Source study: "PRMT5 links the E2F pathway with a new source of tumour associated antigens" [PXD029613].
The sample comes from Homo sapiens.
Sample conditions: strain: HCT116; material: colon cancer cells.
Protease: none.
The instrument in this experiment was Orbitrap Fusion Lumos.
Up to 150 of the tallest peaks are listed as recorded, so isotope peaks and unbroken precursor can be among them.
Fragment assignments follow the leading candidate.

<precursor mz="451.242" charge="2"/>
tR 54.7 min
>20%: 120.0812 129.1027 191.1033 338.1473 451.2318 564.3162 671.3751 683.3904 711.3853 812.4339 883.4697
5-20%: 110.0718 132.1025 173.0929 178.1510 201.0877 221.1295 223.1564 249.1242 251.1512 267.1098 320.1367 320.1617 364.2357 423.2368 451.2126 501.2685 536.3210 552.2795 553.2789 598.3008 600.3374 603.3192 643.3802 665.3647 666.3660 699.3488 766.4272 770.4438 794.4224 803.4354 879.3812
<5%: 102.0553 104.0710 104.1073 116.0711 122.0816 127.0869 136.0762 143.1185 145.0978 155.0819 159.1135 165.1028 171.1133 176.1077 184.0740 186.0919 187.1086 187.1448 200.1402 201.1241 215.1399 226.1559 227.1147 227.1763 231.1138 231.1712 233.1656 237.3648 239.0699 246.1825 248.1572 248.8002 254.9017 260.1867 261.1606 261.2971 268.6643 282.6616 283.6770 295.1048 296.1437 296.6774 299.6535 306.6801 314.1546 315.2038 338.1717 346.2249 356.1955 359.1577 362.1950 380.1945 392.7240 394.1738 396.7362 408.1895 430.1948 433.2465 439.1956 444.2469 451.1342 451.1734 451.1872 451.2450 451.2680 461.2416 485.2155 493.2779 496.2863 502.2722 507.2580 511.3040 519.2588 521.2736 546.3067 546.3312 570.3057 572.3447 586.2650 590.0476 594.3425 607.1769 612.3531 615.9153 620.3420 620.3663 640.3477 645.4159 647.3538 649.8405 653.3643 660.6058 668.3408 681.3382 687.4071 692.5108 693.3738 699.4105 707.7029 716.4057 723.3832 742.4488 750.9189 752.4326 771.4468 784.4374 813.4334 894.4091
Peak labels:
y2 +TA	191.1033
y3 +F	338.1717
b2 +AE	201.0877
b3 +H	338.1473
b5 +IL	564.3162
b5^2	282.6616
b6 +F	711.3853
b6^2	356.1955
b7 +T	812.4339
y3-H2O	320.1617
y4-H2O	433.2465
y5-H2O	546.3312
y6-H2O	683.3904
b3-H2O	320.1367
b5-H2O	546.3067
b6-H2O	693.3738
b7-H2O	794.4224
a2	173.0929
a5	536.3210
a7	784.4374
prec^2	451.2450
FT-CO internal	221.1295
HI-CO internal	223.1564
IL internal	227.1763
FT-H2O internal	231.1138
LF-CO internal	233.1656
FT internal	249.1242
HI internal	251.1512
LF internal	261.1606
EH internal	267.1098
HIL internal	364.2357
EHI internal	380.1945
EHIL internal	493.2779
HILF internal	511.3040
E immonium	102.0553
H immonium	110.0718
F immonium	120.0812
b7 13C	813.4334
Peptide call: AEHILFTA
Conf.: 0.90
PTMs: none
Chemical formula: C42H64N10O12
Calculated monoisotopic mass: 900.4705 Da
Cleavages seen: 5 of 7
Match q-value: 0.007
Order taken from the database: A1-E2